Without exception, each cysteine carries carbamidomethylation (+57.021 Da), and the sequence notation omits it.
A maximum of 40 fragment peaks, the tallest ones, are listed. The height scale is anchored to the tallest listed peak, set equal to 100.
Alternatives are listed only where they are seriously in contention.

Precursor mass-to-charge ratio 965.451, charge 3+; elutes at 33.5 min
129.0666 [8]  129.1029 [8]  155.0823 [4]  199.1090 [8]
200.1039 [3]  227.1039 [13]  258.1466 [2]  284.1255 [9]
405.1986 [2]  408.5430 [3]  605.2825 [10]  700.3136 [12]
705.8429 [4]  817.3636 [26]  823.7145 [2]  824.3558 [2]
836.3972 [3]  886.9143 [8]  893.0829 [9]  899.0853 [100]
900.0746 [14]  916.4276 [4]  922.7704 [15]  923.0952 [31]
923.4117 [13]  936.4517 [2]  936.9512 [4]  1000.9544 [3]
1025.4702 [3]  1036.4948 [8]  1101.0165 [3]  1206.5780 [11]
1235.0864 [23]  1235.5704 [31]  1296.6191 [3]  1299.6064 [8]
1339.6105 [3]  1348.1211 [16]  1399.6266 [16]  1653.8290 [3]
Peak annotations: 405.1986 = y3 +EEK, 605.2825 = y5 +AE, 817.3636 = y7 +PD, 916.4276 = y8 +V, 1399.6266 = y12, 700.3136 = y12 2+, 836.3972 = y15 2+ +SGK, 886.9143 = y16 2+ +T, 936.4517 = y17 2+ +V, 1000.9544 = y18 2+ +E, 1036.4948 = y19 2+ +A, 1101.0165 = y20 2+ +E, 1206.5780 = y22 2+ +PN, 1235.0864 = y23 2+ +G, 1299.6064 = y24 2+ +E, 1348.1211 = y25 2+ +P, 899.0853 = y25 3+, 129.0666 = b2 +GA, 200.1039 = b3 +A, 129.1029 = y1-H2O, 258.1466 = y2-H2O, 1339.6105 = y25-NH3 2+, 284.1255 = int. PEG, 936.9512 = y17 2+ iso1
Peptide candidates:
1. GAAPEGPNEAEVTSGKPEQEVPDAEEEK (very strong)
Mods: none | Matched intensity: 65% | From protein: Nuclear autoantigenic sperm protein (NASP, P49321) | Protein's organism: Homo sapiens | Order not fixed by the main ion series: G1-A2, P7-N8, S14-K16, P17-E20, P22-D23, A24-E25, E26-K28

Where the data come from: The sample analysed here came from Homo sapiens. The data were collected using HCD fragmentation.